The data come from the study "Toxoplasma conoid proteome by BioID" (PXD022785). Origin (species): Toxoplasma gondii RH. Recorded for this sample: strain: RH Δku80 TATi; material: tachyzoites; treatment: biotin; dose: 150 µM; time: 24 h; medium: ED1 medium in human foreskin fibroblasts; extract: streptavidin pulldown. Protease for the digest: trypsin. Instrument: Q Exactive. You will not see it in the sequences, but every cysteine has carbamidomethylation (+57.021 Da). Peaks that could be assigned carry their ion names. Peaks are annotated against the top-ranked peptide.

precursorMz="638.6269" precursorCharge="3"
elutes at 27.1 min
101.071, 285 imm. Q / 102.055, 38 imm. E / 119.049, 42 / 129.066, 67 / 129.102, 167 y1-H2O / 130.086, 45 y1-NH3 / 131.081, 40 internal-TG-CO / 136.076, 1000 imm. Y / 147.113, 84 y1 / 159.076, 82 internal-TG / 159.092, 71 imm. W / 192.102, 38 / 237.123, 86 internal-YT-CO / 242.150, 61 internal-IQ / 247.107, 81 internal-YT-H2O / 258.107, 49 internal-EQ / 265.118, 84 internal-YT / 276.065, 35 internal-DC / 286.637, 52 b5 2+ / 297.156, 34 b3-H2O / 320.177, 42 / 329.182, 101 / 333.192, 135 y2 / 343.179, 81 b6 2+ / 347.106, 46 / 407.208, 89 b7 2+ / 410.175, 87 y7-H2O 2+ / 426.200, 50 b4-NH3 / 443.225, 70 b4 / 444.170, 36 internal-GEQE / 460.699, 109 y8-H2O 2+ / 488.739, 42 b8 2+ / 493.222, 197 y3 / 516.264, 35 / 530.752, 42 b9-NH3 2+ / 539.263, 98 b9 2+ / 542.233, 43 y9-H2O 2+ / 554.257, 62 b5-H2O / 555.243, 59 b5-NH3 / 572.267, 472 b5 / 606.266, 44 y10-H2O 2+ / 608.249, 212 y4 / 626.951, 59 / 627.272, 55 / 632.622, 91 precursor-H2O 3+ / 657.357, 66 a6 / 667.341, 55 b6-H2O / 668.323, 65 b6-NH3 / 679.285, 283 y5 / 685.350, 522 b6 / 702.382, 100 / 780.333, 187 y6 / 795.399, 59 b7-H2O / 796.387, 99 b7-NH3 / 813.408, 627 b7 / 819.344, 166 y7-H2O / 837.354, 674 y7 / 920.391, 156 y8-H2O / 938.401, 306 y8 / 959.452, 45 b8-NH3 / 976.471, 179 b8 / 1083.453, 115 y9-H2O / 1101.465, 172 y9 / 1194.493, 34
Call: KGEQEIQYTGTADCWK (0.99)
PTMs: only the fixed ones; Calculated monoisotopic mass: 1912.8625 Da; Mass error: -1.9 ppm; Share of listed intensity explained: 93%; From protein: ADP/ATP translocase (BN1205_001930, B9PRA8); Residues: 263-278; Neutral mass: 1912.859 Da